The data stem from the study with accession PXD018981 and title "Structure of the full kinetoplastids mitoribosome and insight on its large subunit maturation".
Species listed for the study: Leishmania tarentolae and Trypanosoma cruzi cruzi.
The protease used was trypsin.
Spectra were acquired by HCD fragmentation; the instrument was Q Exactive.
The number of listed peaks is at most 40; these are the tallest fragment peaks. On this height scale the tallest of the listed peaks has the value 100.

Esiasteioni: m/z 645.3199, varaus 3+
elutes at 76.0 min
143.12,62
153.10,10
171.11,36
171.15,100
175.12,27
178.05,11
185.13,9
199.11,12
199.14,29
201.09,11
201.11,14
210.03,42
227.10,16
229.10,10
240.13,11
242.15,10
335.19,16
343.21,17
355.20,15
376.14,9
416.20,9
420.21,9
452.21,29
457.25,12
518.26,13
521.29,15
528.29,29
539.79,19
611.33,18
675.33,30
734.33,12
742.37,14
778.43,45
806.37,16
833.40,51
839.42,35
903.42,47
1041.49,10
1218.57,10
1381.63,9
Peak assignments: [(175.12, "y1 +R"), (343.21, "y3 +PA"), (457.25, "y4 +N"), (528.29, "y5 +A"), (675.33, "y6 +M[+15.9949]"), (806.37, "y7 +M"), (903.42, "y8 +P"), (452.21, "y8++"), (1218.57, "y11 +TDV"), (1381.63, "y12 +Y"), (199.14, "b2 +VV"), (611.33, "y6-CH4SO"), (839.42, "y8-CH4SO"), (420.21, "y8-CH4SO++"), (171.15, "a2"), (355.20, "int. PEK"), (376.14, "int. PMM[+15.9949]"), (518.26, "int. PEKY"), (734.33, "int. PEKYTD")]
Proposed peptide: VVPEKYTDVPMM[+15.9949]ANPAR
Posterior probability: 0.98
Molecular formula: C84H136N22O26S2
Error: -3.0 ppm
Matched intensity: 52%
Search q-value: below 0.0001
Source protein: Uncharacterized protein (LtaPh_1015100, A0A640KAA9)
Protein positions: 181-197
Species: Leishmania tarentolae
Neutral mass: 1932.938 Da
Order taken from the database: P3-K5, T7-V9, P15-A16
Likely co-fragmented peptide: GLAENEKNANIGSLSVTSK [z=3] - b2 171.11, b3 242.15, y3 335.19, y5 521.29, b7 742.37, y8 778.43, b10 1041.49